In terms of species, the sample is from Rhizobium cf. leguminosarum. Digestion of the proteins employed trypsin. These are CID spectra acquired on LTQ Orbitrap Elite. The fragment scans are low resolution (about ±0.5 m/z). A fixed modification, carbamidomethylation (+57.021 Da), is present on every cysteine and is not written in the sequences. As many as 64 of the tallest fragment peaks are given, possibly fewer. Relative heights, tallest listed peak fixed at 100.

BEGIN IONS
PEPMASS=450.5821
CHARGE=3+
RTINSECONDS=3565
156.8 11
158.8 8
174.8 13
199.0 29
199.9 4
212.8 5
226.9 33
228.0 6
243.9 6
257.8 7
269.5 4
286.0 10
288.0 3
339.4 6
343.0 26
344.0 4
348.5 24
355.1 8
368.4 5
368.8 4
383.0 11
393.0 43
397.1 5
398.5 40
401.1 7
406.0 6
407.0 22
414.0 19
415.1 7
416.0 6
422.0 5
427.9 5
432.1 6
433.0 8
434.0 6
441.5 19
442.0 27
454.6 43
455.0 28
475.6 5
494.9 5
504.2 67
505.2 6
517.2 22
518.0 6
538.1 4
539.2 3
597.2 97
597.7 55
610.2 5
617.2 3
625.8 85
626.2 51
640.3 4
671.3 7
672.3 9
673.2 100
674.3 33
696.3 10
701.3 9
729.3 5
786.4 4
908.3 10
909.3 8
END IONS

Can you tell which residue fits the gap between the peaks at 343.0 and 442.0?
The gap equals 99.0 and corresponds to valine (V), which has a residue mass of 99.1.

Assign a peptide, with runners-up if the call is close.
VGWVPDTGHILR
Chance of being right: 99%

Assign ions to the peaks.
156.8 -> b2; 158.8 -> imm. W; 174.8 -> y1; 269.5 -> y4++; 288.0 -> y2; 343.0 -> b3; 348.5 -> y6++; 383.0 -> y3-H2O; 398.5 -> y10+++; 401.1 -> y3; 406.0 -> y7++; 407.0 -> b8++; 414.0 -> a4; 442.0 -> b4; 454.6 -> y8++; 504.2 -> y9++; 538.1 -> y4; 597.2 -> y10++; 625.8 -> y11++; 696.3 -> y6; 908.3 -> y8; 909.3 -> y8 M+1

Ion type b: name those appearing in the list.
b2, b3, b4 and b8.

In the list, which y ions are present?
y1, y2, y3, y4, y6, y7, y8, y9, y10 and y11.

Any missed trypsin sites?
Zero missed sites.

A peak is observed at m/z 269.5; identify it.
At m/z 269.5 the ion is y4++, which denotes the last 4 residues (HILR), charge 2+.